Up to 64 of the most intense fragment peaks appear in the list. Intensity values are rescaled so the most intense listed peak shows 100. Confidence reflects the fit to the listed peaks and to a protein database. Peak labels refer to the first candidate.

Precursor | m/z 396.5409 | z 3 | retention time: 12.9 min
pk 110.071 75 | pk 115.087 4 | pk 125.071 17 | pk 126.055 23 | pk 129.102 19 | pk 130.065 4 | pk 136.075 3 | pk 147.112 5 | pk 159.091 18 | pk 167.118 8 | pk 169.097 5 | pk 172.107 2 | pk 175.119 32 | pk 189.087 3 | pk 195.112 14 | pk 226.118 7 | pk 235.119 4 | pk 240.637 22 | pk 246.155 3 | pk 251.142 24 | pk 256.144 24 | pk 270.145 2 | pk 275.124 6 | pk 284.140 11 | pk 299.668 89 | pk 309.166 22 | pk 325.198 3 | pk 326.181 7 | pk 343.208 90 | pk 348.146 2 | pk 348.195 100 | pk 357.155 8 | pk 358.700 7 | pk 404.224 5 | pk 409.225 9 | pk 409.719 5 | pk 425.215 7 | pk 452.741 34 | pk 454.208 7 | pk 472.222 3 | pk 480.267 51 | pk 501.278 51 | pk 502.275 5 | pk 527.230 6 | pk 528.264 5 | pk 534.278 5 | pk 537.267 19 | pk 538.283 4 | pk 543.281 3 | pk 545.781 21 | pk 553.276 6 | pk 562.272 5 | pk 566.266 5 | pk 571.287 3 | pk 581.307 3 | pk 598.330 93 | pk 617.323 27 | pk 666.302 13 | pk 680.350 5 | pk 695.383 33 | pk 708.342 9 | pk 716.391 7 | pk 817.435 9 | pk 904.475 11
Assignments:
* 175.119 = y1 +R
* 246.155 = y2 +A
* 343.208 = y3 +P
* 172.107 = y3^2
* 480.267 = y4 +H
* 240.637 = y4^2
* 617.323 = y5 +H
* 309.166 = y5^2
* 716.391 = y6 +V
* 358.700 = y6^2
* 817.435 = y7 +T
* 409.225 = y7^2
* 904.475 = y8 +S
* 452.741 = y8^2
* 545.781 = y9^2 +W
* 284.140 = b2 +PW
* 472.222 = b4 +ST
* 571.287 = b5 +V
* 708.342 = b6 +H
* 325.198 = y3-18
* 326.181 = y3-17
* 537.267 = y9-17^2
* 454.208 = b4-18
* 553.276 = b5-18
* 256.144 = a2
* 680.350 = a6
* 169.097 = internal-PA
* 189.087 = internal-ST
* 235.119 = internal-HP
* 275.124 = internal-HH
* 425.215 = internal-STVH
* 110.071 = immonium H
* 159.091 = immonium W
Best match: PWSTVHHPAR
Confidence: secure
Mods: none
Theoretical neutral mass: 1186.5996 Da
Mass error: +1.1 ppm
Bond coverage: 9 of 9
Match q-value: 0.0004
Neutral mass: 1186.601 Da
Termini: one end was not made by the enzyme

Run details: Experimental condition: run type: standard; material: synthetic tryptic peptide pool. The measurements used Orbitrap Fusion ETD as the mass spectrometer and HCD for fragmentation. Source: synthetic peptides.